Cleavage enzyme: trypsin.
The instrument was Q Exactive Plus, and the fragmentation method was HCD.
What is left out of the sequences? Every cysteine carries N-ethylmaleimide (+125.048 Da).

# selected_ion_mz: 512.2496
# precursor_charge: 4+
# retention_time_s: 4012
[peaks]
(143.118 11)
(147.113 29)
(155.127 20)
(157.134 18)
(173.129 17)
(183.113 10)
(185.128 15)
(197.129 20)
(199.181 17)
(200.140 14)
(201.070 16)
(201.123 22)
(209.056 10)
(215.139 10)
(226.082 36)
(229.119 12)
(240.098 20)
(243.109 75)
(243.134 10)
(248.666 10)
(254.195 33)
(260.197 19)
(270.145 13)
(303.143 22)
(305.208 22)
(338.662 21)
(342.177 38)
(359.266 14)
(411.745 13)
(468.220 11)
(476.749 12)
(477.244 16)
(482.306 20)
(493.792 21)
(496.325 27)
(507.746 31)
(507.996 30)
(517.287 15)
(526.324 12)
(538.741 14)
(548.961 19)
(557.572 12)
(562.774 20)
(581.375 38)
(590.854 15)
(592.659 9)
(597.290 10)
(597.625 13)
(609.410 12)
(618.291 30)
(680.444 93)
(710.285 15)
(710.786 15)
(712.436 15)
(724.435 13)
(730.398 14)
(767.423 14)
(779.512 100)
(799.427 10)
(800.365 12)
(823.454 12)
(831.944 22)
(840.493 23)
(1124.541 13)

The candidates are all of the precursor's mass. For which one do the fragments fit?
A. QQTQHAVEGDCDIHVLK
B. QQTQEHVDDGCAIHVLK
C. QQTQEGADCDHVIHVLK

Option A, QQTQHAVEGDCDIHVLK. Per candidate, the matched b and y ions number 12 for A, 9 for B and 8 for C.

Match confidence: 99%
Matched peaks:
- y1, 147.11
- b2-NH3, 240.10
- y4^2+, 248.67
- y2, 260.20
- b5-H2O^2+, 303.14
- y5^2+, 305.21
- b6-H2O^2+, 338.66
- y3, 359.27
- b4-H2O, 468.22
- y7^2+, 476.75
- y4, 496.33
- precursor-H2O^4+, 507.75
- precursor-NH3^4+, 508.00
- b10-H2O^2+, 538.74
- y9^2+, 562.77
- y15^3+, 597.29
- y15^3+ isotope, 597.63
- y5, 609.41
- y10-H2O^2+, 618.29
- b12-H2O^2+, 710.29
- b12-H2O^2+ isotope, 710.79
- y6, 724.44
- y9, 1124.54